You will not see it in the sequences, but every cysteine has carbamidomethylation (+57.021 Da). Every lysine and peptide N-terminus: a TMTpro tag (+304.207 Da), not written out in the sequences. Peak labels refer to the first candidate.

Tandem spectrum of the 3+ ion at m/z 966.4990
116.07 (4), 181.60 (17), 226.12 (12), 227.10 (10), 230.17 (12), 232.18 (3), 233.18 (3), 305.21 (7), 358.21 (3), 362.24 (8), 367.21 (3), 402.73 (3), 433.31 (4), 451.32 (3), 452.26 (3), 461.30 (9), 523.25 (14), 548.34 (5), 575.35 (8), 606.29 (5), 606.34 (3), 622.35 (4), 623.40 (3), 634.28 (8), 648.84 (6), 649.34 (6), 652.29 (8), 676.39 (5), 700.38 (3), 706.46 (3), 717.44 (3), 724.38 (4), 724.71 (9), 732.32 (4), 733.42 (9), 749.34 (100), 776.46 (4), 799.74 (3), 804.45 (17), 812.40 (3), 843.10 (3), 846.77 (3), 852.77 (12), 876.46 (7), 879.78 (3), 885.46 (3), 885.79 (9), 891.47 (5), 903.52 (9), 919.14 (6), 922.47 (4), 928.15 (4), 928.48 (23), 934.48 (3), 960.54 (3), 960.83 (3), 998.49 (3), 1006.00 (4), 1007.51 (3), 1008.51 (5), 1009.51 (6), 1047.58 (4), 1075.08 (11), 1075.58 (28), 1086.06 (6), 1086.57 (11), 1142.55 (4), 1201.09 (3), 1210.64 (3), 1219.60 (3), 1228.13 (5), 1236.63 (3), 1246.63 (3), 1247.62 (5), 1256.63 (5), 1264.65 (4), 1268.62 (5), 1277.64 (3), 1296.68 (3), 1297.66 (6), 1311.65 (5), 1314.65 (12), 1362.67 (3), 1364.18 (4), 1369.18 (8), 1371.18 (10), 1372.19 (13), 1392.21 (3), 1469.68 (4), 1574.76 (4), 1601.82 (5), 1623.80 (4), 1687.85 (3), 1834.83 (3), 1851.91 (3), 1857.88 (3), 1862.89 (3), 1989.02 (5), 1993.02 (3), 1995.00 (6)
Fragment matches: {"116.07": "y1", "652.29": "y6", "749.34": "y7", "1296.68": "y9", "648.84": "y9(2+)", "1574.76": "y11", "1687.85": "y12", "362.24": "b1", "461.30": "b2", "575.35": "b3", "676.39": "b4", "733.42": "b5", "804.45": "b6", "903.52": "b7", "960.54": "b8", "1047.58": "b9", "1210.64": "b10", "1601.82": "b13", "1075.08": "b15(2+)", "226.12": "y2-H2O", "227.10": "y2-NH3", "634.28": "y6-H2O", "732.32": "y7-NH3", "433.31": "a2", "776.46": "a6", "305.21": "tag ion", "649.34": "y9(2+) M+1"}
Rank 1: GVNTGAVGSYIYDKDPEGTVQP + a sodium ion in place of a proton (+21.982 Da) (site open)
Confidence: 0.90
From protein: Cysteine-rich protein 2 (Crip2, Q9DCT8); Precursor neutral mass: 2896.475 Da

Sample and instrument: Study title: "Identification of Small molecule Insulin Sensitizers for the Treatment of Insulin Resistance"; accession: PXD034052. The sample material stems from Mus musculus. Conditions of this sample: multiplex: pooled TMTpro-16plex channels of mixed experimental conditions. The digest was prepared with trypsin. Instrument and fragmentation method: Orbitrap Eclipse, HCD.